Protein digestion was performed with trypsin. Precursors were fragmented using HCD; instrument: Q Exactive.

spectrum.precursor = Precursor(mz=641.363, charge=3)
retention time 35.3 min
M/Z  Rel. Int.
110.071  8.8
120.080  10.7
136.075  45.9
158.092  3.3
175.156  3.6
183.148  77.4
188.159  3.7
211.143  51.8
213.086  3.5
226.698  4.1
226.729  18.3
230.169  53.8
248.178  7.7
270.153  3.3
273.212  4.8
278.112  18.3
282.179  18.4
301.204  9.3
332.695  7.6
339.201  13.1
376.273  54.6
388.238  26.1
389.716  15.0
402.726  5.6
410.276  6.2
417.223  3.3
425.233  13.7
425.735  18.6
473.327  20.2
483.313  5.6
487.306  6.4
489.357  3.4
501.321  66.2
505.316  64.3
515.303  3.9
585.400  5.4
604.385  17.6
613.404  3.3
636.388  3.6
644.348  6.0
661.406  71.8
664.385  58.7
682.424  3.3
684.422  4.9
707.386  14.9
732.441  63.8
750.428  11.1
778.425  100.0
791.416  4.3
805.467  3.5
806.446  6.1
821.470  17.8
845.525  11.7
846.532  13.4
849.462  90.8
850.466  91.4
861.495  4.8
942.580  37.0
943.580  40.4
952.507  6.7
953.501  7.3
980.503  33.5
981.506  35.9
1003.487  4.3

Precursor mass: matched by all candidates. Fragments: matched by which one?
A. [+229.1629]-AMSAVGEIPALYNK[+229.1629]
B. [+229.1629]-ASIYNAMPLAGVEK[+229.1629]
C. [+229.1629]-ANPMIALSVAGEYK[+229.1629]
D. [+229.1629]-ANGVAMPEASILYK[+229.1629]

[+229.1629]-ASIYNAMPLAGVEK[+229.1629], candidate B.

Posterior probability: 0.99
Fragment assignments:
| m/z | ion |
|---|---|
| 136.075 | imm(Y) |
| 183.148 | PL-CO internal |
| 211.143 | PL internal |
| 230.169 | intact tag |
| 273.212 | a(1) |
| 278.112 | YN internal |
| 282.179 | PLA internal |
| 301.204 | b(1) |
| 339.201 | PLAG internal |
| 376.273 | y(1) |
| 388.238 | b(2) |
| 473.327 | a(3) |
| 483.313 | b(3)-H2O |
| 487.306 | y(2)-H2O |
| 501.321 | b(3) |
| 505.316 | y(2) |
| 604.385 | y(3) |
| 636.388 | a(4) |
| 661.406 | y(4) |
| 664.385 | b(4) |
| 732.441 | y(5) |
| 750.428 | a(5) |
| 778.425 | b(5) |
| 821.470 | a(6) |
| 845.525 | y(6) |
| 849.462 | b(6) |
| 850.466 | b(6) isotope |
| 942.580 | y(7) |
| 943.580 | y(7) isotope |
| 952.507 | a(7) |
| 953.501 | a(7) isotope |
| 980.503 | b(7) |
| 981.506 | b(7) isotope |